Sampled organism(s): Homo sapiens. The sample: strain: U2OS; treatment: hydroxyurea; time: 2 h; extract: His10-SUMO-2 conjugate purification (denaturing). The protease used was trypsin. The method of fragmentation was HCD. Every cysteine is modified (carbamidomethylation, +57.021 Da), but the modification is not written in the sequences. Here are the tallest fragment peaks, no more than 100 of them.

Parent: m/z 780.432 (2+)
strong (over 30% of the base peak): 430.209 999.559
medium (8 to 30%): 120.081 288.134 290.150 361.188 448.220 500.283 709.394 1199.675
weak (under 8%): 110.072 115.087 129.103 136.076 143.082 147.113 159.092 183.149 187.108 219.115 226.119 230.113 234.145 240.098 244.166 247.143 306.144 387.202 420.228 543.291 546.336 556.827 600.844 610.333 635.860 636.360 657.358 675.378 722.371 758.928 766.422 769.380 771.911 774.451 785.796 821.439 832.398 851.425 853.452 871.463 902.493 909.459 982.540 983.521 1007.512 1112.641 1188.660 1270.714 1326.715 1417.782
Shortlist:
#1 [Carbamyl]-VFASLPQVERGVSK [high, 99%]
PTMs: carbamylation on the N-terminus; Chemical formula: C69H114N20O21; Matched intensity: 86%; Protein: WD repeat-containing protein 1 (WDR1, O75083); Residues: 8-21; Protein's organism: Homo sapiens; Residues whose order the peaks leave open: P6-Q7, R10-V12
Fragment ions: 999.559 y9, 430.209 b4-H2O, 290.150 b2, 361.188 b3, 1199.675 y11, 500.283 y9(2+), 448.220 b4, 120.081 Imm-F, 288.134 internal-FAS-H2O, 709.394 y13(2+), 1112.641 y10, 543.291 b5-H2O, 1270.714 y12, 1326.715 b12, 129.103 y1-H2O, 234.145 y2, 306.144 internal-FAS, 143.082 b1, 771.911 prec-NH3(2+), 675.378 y6, 982.540 y9-NH3, 546.336 y5, 556.827 y10(2+), 774.451 y7, 1417.782 y13, 147.113 y1, 636.360 y12(2+)+i, 635.860 y12(2+), 115.087 a1, 610.333 internal-PQVER, 226.119 internal-PQ, 187.108 internal-VS, 219.115 internal-FA